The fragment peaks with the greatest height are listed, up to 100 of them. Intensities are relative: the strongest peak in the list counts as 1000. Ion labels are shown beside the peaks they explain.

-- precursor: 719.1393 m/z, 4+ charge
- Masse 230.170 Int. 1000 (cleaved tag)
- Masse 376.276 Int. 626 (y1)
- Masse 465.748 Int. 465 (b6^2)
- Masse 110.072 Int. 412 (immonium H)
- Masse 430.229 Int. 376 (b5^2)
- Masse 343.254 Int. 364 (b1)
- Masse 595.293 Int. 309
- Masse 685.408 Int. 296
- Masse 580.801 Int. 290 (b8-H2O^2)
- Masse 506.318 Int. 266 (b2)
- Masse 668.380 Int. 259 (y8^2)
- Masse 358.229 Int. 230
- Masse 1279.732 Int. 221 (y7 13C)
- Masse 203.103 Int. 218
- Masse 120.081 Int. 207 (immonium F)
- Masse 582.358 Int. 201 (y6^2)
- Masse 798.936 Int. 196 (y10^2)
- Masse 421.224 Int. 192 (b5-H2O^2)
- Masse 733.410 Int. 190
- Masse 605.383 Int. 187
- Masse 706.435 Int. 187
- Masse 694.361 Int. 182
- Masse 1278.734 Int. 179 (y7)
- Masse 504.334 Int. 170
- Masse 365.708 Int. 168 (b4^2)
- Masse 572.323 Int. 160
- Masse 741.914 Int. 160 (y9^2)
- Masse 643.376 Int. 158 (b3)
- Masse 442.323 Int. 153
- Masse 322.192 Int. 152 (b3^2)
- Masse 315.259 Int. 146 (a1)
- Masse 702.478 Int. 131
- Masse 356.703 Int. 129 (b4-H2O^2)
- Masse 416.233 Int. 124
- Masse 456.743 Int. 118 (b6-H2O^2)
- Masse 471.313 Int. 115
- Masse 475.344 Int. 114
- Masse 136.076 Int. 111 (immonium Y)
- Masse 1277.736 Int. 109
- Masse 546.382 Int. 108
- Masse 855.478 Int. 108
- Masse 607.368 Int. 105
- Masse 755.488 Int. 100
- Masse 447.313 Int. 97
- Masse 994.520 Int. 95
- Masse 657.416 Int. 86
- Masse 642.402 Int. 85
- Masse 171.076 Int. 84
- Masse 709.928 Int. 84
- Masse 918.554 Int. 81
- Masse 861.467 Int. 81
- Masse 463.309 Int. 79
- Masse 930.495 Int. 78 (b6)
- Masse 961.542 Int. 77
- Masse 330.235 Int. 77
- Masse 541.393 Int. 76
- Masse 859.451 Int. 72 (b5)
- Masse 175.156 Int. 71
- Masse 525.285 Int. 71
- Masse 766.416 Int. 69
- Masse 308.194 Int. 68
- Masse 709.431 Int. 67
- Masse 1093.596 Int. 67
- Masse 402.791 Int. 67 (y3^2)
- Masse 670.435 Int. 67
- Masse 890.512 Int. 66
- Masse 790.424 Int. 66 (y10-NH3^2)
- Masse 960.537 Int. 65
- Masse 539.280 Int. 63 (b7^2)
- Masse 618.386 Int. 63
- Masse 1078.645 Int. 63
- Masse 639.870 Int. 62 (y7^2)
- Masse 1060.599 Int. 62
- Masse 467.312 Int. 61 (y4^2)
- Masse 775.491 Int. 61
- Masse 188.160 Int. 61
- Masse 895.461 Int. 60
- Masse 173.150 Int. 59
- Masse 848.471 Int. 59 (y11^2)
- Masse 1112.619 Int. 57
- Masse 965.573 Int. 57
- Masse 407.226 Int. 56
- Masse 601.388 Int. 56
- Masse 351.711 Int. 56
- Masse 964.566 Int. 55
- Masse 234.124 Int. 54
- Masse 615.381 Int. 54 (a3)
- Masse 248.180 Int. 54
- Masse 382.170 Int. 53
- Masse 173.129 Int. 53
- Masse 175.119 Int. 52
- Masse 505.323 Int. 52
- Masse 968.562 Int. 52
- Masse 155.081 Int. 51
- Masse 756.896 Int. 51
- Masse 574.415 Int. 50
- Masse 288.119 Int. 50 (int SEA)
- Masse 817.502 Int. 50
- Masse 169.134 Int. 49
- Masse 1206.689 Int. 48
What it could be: {"[TMT6plex]-LYHSEAFTVNFGDTEEAK[TMT6plex]K[TMT6plex]": "high"}
PTMs: a TMT 6/10/11-plex tag on the N-terminus, a TMT 6/10/11-plex tag on K18 and a TMT 6/10/11-plex tag on K19
Matched intensity: 53%
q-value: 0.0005
Organism: Homo sapiens
Order not fixed by the main ion series: T14-E15, A17-K18

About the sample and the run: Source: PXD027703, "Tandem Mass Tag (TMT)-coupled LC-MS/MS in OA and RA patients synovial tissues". The sample was obtained from Homo sapiens. Quantitative proteomics comparing synovial tissue from rheumatoid arthritis and osteoarthritis patients undergoing joint replacement. Patient samples were pooled into three groups per disease, TMT-labelled, combined into one multiplex and fractionated by high pH reversed phase; each run is one fraction of the mixed sample. Recorded for this sample: run type: fraction series; material: synovial tissue; mixed groups: rheumatoid arthritis pools and osteoarthritis pools; extract: high pH reversed-phase peptide fraction. Peptides were generated by digestion with trypsin. The spectra come from Q Exactive, and fragmentation was by HCD.